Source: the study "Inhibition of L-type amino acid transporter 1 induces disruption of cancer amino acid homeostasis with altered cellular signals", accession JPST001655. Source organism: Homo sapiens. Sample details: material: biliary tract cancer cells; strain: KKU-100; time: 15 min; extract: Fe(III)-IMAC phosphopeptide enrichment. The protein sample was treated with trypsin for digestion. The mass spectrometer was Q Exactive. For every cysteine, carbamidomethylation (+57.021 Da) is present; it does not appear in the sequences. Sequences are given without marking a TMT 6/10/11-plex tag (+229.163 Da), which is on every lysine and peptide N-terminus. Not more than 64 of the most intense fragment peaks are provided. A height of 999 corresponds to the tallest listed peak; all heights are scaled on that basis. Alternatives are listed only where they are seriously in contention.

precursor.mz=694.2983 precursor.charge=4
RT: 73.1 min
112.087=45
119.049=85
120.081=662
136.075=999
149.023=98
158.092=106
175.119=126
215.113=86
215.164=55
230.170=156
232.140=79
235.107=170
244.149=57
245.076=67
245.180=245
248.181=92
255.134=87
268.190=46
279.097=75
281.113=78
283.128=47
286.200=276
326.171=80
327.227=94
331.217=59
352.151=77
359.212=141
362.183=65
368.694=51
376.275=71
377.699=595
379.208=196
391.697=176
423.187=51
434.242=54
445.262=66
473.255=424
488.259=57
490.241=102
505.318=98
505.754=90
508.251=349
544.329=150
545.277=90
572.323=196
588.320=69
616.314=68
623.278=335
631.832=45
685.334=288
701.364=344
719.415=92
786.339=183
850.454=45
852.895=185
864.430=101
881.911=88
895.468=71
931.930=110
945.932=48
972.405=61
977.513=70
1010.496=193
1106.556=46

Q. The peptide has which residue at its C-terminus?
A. Arginine, i.e. R.

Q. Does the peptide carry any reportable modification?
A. Yes, namely phosphorylation on S11.

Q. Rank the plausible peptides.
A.
#1 ENVEYIEREES(ph)DGEYDEFGR | high, 99%

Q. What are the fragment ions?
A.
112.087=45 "imm R-NH3"
119.049=85 "unknown"
120.081=662 "imm F"
136.075=999 "imm Y"
149.023=98 "unknown"
158.092=106 "y1-NH3"
175.119=126 "y1"
215.113=86 "y2-NH3"
215.164=55 "unknown"
230.170=156 "tag ion"
232.140=79 "y2"
235.107=170 "unknown"
244.149=57 "unknown"
245.076=67 "internal-DE"
245.180=245 "unknown"
248.181=92 "unknown"
255.134=87 "unknown"
268.190=46 "unknown"
279.097=75 "internal-YD"
281.113=78 "unknown"
283.128=47 "unknown"
286.200=276 "unknown"
326.171=80 "unknown"
327.227=94 "unknown"
331.217=59 "a1"
352.151=77 "unknown"
359.212=141 "b1"
362.183=65 "y3-NH3"
368.694=51 "unknown"
376.275=71 "unknown"
377.699=595 "unknown"
379.208=196 "y3"
391.697=176 "unknown"
423.187=51 "unknown"
434.242=54 "unknown"
445.262=66 "a2"
473.255=424 "b2"
488.259=57 "unknown"
490.241=102 "y4-H2O"
505.318=98 "unknown"
505.754=90 "unknown"
508.251=349 "y4"
544.329=150 "a3"
545.277=90 "unknown"
572.323=196 "b3"
588.320=69 "unknown"
616.314=68 "unknown"
623.278=335 "y5"
631.832=45 "b8++"
685.334=288 "unknown"
701.364=344 "b4"
719.415=92 "unknown"
786.339=183 "y6"
850.454=45 "unknown"
852.895=185 "b12-H3PO4++"
864.430=101 "b5"
881.911=88 "unknown"
895.468=71 "unknown"
931.930=110 "unknown"
945.932=48 "b14-H3PO4++"
972.405=61 "y8"
977.513=70 "b6"
1010.496=193 "unknown"
1106.556=46 "b7"

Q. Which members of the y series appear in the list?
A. y1, y2, y3, y4, y5, y6 and y8.

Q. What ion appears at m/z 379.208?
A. That peak, m/z 379.208, is y3: the last 3 residues (FGR), charge 1+.